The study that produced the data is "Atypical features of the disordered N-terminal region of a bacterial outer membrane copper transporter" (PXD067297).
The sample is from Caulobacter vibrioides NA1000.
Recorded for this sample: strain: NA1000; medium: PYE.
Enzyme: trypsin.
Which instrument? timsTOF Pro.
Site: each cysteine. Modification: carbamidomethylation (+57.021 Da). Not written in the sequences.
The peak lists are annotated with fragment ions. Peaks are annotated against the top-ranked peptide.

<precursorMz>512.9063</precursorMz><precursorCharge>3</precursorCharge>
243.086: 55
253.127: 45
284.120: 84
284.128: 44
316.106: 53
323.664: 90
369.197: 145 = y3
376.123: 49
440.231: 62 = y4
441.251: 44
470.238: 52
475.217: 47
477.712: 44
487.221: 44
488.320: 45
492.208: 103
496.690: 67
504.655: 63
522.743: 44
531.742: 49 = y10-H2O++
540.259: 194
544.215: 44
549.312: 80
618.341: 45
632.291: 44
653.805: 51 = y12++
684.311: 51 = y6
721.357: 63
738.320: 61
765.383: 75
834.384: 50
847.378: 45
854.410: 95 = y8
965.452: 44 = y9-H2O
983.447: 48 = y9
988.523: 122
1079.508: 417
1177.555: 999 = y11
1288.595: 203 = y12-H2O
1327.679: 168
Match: MVEPPQ(deam)GLEDAGHR
ID confidence: 0.60
Neutral mass: 1535.697 Da